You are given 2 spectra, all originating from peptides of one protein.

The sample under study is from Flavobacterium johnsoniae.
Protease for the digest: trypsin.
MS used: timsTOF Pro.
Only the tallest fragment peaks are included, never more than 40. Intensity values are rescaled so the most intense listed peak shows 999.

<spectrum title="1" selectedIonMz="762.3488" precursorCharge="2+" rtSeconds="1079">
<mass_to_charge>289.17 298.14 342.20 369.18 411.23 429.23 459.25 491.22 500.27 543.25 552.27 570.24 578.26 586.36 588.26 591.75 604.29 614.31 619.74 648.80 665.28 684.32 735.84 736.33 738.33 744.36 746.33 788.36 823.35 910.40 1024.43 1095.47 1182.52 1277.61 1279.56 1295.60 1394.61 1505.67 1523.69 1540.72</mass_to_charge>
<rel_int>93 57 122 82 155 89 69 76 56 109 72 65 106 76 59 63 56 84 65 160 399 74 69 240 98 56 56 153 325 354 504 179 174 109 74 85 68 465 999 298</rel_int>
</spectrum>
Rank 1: IDLSANSSASSSDNR
Confidence in the match: 0.99
Close rivals: none in contention
Labelled peaks:
289.17	y2
342.20	b3
411.23	b4-H2O
429.23	b4
491.22	y4
500.27	b5
578.26	y5
591.75	y12++
614.31	b6
665.28	y6
684.32	b7-NH3
736.33	y7
823.35	y8
910.40	y9
1024.43	y10
1095.47	y11
1182.52	y12
1295.60	y13
1523.69	precursor

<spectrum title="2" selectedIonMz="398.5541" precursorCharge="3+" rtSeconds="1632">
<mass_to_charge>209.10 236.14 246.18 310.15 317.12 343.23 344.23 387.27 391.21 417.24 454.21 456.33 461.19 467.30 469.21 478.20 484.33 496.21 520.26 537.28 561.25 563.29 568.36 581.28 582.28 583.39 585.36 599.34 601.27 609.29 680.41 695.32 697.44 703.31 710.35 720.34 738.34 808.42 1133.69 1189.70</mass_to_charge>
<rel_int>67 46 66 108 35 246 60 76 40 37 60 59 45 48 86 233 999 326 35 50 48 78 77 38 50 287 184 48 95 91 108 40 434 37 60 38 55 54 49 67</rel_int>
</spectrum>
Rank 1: AHTADLEIPVK
Confidence in the match: 0.99
Close rivals: none in contention
Labelled peaks:
209.10	b2
246.18	y2
310.15	b3
343.23	y3
478.20	b5-H2O
496.21	b5
585.36	y5
609.29	b6
720.34	b7-H2O
738.34	b7

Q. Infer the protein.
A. DUF3570 domain-containing protein (BKM63_16685, A0A1J7BP85).

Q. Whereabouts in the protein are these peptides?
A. IDLSANSSASSSDNR (104-118), AHTADLEIPVK (289-299).

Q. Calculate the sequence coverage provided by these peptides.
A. A total of 26 of 394 residues (7%).